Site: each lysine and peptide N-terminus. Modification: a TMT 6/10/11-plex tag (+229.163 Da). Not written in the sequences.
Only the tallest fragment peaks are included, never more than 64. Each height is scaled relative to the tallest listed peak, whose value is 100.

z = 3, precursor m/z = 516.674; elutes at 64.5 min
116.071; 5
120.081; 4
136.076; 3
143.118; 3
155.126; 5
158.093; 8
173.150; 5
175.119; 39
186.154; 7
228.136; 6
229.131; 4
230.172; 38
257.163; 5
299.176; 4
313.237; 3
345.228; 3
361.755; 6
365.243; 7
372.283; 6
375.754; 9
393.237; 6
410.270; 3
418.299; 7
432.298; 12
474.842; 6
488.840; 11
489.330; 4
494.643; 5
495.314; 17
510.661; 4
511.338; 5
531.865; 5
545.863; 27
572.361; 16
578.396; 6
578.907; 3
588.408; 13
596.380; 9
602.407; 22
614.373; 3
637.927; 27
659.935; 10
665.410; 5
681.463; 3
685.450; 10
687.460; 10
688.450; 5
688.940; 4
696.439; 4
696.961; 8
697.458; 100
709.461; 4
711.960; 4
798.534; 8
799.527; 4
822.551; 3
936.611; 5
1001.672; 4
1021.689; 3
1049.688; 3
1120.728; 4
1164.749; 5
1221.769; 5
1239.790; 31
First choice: YKLLGGLAVR
Chance of being right: 0.99
PTMs: only the fixed ones | Formula: C67[13C]8H128N16[15N]2O16 | Theoretical neutral mass: 1546.9965 Da | Share of listed intensity explained: 45% | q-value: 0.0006 | Observed mass: 1547.000 Da | Order not shown by the fragments: none
What each peak is:
  136.076 imm Y
  158.093 y1-NH3
  175.119 y1
  228.136 internal LGG
  230.172 whole tag
  257.163 y2-NH3
  299.176 internal GGLA
  345.228 y3
  365.243 a1
  375.754 b2(2+)
  393.237 b1
  432.298 b3(2+)
  488.840 b4(2+)
  545.863 b6(2+)
  572.361 y6
  578.396 y9(2+)
  602.407 b7(2+)
  637.927 b8(2+)
  685.450 y7
  687.460 b9(2+)
  798.534 y8

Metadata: Species listed for the study: Homo sapiens and Rattus norvegicus. Protein digestion was performed with Arg-C. Instrument and fragmentation method: Orbitrap Fusion Lumos, HCD.